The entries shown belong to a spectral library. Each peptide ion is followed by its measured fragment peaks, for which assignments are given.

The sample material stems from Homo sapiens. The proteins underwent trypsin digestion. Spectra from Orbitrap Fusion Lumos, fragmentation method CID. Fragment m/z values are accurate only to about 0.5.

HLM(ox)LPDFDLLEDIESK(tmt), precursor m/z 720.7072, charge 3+
(376.25; 42) "y1",
(377.20; 8) "y1 isotope",
(427.28; 4),
(463.24; 46) "y2",
(464.22; 10) "y2 isotope",
(475.25; 3) "y6 2+",
(511.28; 2) "b4",
(550.03; 7) "b9 2+",
(556.30; 4),
(574.37; 8) "y3-H2O",
(575.24; 2) "y3-H2O isotope",
(592.35; 56) "y3",
(593.32; 13) "y3 isotope",
(594.24; 2),
(606.53; 19) "b10 2+",
(607.38; 3),
(623.61; 2),
(631.48; 7),
(652.57; 3),
(653.67; 4),
(662.19; 2),
(671.08; 19) "b11 2+",
(677.14; 3),
(687.43; 2) "y4-H2O",
(703.08; 5),
(703.96; 3),
(705.43; 4) "y4",
(706.58; 2) "y4 isotope",
(709.04; 23),
(728.65; 24) "b12 2+",
(771.19; 12),
(776.20; 7),
(785.18; 89) "b13 2+",
(785.90; 17),
(820.44; 4) "y5",
(821.44; 3),
(825.82; 2),
(835.90; 5),
(836.88; 4),
(840.69; 6),
(841.54; 2),
(849.73; 84) "b14 2+",
(850.47; 21),
(870.42; 2) "b7",
(879.32; 3),
(884.28; 9),
(884.97; 3),
(893.23; 100) "b15 2+",
(893.91; 30),
(944.11; 4),
(946.51; 2),
(949.46; 4) "y6",
(950.59; 2) "y6 isotope",
(979.45; 3),
(985.42; 4) "b8",
(986.59; 2) "b8 isotope",
(1098.51; 5) "b9",
(1099.55; 5),
(1211.72; 3) "b10",
(1212.62; 3),
(1341.67; 3),
(1455.76; 2) "b12",
(1456.70; 3),
(1457.77; 2)
Chance of being right: 99%